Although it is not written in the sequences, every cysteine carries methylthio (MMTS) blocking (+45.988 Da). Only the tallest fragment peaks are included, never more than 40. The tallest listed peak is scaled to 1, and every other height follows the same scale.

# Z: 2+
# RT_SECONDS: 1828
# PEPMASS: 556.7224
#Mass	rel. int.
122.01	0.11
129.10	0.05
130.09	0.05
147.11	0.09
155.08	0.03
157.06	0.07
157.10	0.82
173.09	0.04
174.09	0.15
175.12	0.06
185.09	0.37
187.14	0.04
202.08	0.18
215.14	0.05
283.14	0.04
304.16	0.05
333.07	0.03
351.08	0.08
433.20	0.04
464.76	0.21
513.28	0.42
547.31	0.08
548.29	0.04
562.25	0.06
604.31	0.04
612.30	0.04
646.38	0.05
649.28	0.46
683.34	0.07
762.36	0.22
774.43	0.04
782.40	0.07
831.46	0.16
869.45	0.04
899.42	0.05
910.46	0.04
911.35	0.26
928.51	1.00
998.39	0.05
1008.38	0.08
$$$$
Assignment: NSCISEEER (confidence 99%)
Modifications: only the fixed ones; Monoisotopic mass: 1111.4274 Da; Precursor mass error: +2.5 ppm; Backbone bonds with an ion: 8 of 8; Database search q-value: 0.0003; Measured neutral mass: 1111.430 Da; Order taken from the database: none
Ions assigned: a2 = 174.09, y1 = 175.12, b2 = 202.08, y2 = 304.16, b3-H2O = 333.07, b3 = 351.08, y3 = 433.20, y4 = 562.25, y5 = 649.28, y6 = 762.36, y7 = 911.35, y8 = 998.39
Likely also present: SPPGQVTEAVK (2+, m/z 556.80): y1 = 147.11, b2 = 185.09, y5 = 547.31, y6 = 646.38, y7 = 774.43, y8 = 831.46, y9 = 928.51

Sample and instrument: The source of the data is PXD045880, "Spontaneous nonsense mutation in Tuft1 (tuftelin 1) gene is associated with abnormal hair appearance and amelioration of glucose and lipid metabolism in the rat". Species of origin: Rattus norvegicus. The sample: strain: BXH6 recombinant inbred; material: liver; genotype: wild type. Proteolysis was carried out with trypsin. Acquired on Orbitrap Exploris 480 with HCD.